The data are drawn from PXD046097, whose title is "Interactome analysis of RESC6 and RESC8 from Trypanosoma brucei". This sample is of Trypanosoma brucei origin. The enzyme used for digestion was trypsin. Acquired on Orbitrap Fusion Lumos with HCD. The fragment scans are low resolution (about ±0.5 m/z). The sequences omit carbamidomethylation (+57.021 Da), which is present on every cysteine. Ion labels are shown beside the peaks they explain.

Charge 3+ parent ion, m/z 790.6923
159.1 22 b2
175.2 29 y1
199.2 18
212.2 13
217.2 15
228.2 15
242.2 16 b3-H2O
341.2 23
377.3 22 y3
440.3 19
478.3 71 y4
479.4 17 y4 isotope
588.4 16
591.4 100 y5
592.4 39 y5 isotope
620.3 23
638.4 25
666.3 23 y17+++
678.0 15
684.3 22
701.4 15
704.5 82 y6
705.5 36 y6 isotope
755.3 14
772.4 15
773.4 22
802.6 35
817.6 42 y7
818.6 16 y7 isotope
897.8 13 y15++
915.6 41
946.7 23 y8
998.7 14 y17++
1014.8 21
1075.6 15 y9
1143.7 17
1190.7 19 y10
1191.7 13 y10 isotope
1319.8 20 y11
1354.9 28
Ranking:
1. GTTDSDCADKEDEELLLTAMR: 99%
Mods: only the fixed ones
Chemical formula: C94H156N26O41S2
Explained intensity: 60%
Bond coverage: 13 of 20
Protein's organism: Trypanosoma brucei
Neutral mass: 2369.055 Da